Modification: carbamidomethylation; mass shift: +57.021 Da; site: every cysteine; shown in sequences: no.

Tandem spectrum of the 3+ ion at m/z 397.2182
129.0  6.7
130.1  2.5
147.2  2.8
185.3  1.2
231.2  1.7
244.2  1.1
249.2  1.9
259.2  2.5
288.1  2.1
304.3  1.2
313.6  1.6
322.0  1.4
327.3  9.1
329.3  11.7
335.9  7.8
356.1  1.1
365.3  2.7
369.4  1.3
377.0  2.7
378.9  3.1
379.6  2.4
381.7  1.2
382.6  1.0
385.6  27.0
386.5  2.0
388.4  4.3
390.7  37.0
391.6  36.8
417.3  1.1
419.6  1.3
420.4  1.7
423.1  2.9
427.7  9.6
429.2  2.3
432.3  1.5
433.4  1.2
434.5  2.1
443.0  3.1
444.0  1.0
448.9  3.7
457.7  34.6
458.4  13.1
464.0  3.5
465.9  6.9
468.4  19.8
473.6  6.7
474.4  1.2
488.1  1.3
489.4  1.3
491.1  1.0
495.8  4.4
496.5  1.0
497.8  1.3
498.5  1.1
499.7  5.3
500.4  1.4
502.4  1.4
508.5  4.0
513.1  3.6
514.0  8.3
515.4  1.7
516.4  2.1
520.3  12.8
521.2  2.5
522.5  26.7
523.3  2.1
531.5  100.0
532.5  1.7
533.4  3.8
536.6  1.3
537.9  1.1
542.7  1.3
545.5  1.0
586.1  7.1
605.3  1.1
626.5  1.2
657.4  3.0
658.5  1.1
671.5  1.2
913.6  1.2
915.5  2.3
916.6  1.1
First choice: KFGTVHEMIK (prob. 99%)
Mods: none; Error: +0.2 ppm; Explained intensity: 44%; Bond coverage: 8 of 9; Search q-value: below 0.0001; Precursor neutral mass: 1188.633 Da; Residues whose order the peaks leave open: E7-M8
Annotation: 147.2 [y1] | 520.3 [y4] | 657.4 [y5] | 329.3 [y5^2] | 378.9 [y6^2] | 429.2 [y7^2] | 457.7 [y8^2] | 531.5 [y9^2] | 533.4 [b5] | 335.9 [b6^2] | 465.9 [b8^2] | 259.2 [b2-NH3] | 522.5 [b9^2 or y9-H2O^2] | 521.2 [y4+i] | 658.5 [y5+i]

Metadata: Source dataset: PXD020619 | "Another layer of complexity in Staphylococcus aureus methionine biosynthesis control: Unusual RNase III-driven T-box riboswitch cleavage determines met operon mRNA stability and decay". The sample was taken from Staphylococcus aureus subsp. aureus str. Newman. Conditions of this sample: strain: Newman; material: cells; medium: chemically defined medium without methionine; treatment: methionine addition after methionine deprivation; dose: 10 mM methionine; time: 60 min after methionine addition; method: Orbitrap Elite, label-free. The proteins had been digested by trypsin. Ion dissociation was performed by CID. The fragment scans are low resolution (about ±0.5 m/z).